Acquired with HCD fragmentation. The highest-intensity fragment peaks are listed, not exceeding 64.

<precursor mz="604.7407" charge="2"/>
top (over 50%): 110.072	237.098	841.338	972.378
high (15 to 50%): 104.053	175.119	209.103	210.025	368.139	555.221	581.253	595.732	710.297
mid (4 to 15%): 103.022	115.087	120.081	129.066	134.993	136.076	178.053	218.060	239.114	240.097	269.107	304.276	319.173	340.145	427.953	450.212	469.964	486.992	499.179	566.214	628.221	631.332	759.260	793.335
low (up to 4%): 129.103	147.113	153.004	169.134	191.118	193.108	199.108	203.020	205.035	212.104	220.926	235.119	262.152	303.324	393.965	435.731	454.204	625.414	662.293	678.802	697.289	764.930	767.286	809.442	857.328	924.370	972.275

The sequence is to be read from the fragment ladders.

Converting the precursor at m/z 604.7407 (2+) to neutral mass gives 1207.467 Da.

y series, C-terminal end first, starting from the mass of water plus a proton (19.018):
y1 175.119: +156.101 = R
y2 262.152: +87.033 = S
y3 319.173: +57.021 = G
y4 450.212: +131.039 = M
y5 581.253: +131.041 = M
y6 710.297: +129.044 = E
y7 841.338: +131.041 = M
y8 972.378: +131.040 = M
Intact peptide (MH+) less the final y ion: 236.10 = residues not identified by this step

b ions read from the N-terminal end; the starting point is a proton (1.007):
b 237.098: +236.091 = residues not identified by this step
b 368.139: +131.041 = M
b 499.179: +131.040 = M
b 628.221: +129.042 = E
b 759.260: +131.039 = M

These steps get as far as <236.091>MMEMMGSR, leaving the gaps open.

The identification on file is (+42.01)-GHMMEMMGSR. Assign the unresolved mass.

236.091 = (+42.01)-GH (calculated 236.091)
Total: 1207.461 Da calculated, 1207.467 Da from the precursor.

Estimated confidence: 99%
Labelled peaks:
104.053  Imm-M
110.072  Imm-H
175.119  y1
209.103  a2
237.098  b2
262.152  y2
269.107  int(HM)
319.173  y3
340.145  a3
368.139  b3
450.212  y4
499.179  b4
555.221  y9^2
581.253  y5
595.732  prec-H2O^2
628.221  b5
710.297  y6
759.260  b6
841.338  y7
972.378  y8